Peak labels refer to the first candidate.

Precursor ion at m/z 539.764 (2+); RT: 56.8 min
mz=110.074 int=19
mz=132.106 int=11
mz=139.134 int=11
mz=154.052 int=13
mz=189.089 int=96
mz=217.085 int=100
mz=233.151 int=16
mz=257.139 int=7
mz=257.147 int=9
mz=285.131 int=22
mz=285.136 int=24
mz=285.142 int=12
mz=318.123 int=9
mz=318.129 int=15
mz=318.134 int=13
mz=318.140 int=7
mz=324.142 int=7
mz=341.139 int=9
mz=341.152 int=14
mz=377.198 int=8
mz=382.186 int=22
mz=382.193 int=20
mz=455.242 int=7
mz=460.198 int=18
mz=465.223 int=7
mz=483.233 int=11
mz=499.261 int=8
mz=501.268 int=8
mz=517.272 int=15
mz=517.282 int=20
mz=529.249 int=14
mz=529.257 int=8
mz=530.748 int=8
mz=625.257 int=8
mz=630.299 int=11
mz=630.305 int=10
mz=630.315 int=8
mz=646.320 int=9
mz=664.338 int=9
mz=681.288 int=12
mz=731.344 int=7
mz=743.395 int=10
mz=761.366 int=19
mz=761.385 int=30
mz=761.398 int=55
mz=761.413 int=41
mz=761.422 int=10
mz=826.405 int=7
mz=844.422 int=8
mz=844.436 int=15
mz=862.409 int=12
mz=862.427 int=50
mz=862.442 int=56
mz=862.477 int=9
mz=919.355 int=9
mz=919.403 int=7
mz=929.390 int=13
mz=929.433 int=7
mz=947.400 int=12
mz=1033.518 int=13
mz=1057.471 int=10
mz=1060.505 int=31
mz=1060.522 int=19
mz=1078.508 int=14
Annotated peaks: 217.085: b(2)+, 189.089: a(2)+, 862.442: y(7)+, 761.398: y(6)+, 285.136: int FH, 382.186: int PFH, 110.074: imm(H), 233.151: y(2)+, 318.129: b(3)+, 844.436: y(7)-H2O+, 517.272: y(4)+, 341.152: b(6)-H2O++, 681.288: b(6)-H2O+, 483.233: int TPFH, 743.395: y(6)-H2O+, 630.305: int PFHFT, 664.338: y(5)+, 530.748: prec-H2O++, 529.257: int PFHF, 499.261: y(4)-H2O+, 257.139: int FH-CO, 929.433: b(8)-H2O+
Call: SETPFHFTL (confidence 99%)
Modified residues: none | Explained intensity: 48% | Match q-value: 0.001 | Organism: Homo sapiens | Observed mass: 1077.513 Da | Order taken from the database: S1-E2, H6-F7, T8-L9

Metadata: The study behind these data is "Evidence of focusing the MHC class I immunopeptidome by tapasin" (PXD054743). This one is from Homo sapiens. Non-denaturing cell lysis, MHC class I immunoaffinity purification with pan-HLA class I antibody W6/32, acid elution of peptides, fractionation into 9 peptide pools per line; DDA on a SCIEX TripleTOF 5600+. Experimental condition: strain: LCL 721.220; material: B-lymphoblast cell line; genotype: HLA-B*44:05 with tapasin; extract: MHC class I immunoaffinity purified peptides, acid eluted; fraction: 2. Sample preparation did not include digestion with a protease. These spectra were measured on TripleTOF 5600.